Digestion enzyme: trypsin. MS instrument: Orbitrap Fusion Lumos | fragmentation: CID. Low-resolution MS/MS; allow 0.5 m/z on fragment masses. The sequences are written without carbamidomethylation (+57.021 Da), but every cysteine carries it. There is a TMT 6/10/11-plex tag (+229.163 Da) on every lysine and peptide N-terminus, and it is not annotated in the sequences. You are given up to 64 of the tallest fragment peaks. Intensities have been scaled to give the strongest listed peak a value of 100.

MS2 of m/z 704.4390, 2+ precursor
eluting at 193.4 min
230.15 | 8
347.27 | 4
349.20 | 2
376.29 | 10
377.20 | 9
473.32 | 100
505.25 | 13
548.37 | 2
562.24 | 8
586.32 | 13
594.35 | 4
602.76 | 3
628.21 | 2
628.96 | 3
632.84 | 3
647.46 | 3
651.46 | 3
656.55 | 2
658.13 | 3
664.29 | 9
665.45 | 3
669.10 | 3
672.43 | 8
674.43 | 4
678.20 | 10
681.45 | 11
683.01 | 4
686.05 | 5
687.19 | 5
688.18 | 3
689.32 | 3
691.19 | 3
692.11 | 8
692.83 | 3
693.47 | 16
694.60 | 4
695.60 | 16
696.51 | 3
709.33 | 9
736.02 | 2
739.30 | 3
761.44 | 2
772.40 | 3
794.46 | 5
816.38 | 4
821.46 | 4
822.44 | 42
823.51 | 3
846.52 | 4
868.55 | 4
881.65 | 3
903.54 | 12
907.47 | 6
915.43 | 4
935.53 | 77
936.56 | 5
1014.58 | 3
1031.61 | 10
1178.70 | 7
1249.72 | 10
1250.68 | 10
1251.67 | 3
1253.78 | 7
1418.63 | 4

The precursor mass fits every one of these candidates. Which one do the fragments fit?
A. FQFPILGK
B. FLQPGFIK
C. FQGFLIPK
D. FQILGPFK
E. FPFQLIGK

Best fit: C
Series b and y, matched ions: 5 for A, 6 for B, 12 for C, 5 for D and 3 for E.

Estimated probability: 99%
Explained peaks: 349.20 a1, 376.29 y1, 377.20 b1, 473.32 y2, 505.25 b2, 562.24 b3, 586.32 y3, 681.45 y4-18 or a4, 695.60 precursor-18(2+), 709.33 b4, 794.46 a5, 822.44 b5, 823.51 b5+i, 846.52 y5, 903.54 y6, 935.53 b6, 936.56 b6+i, 1031.61 y7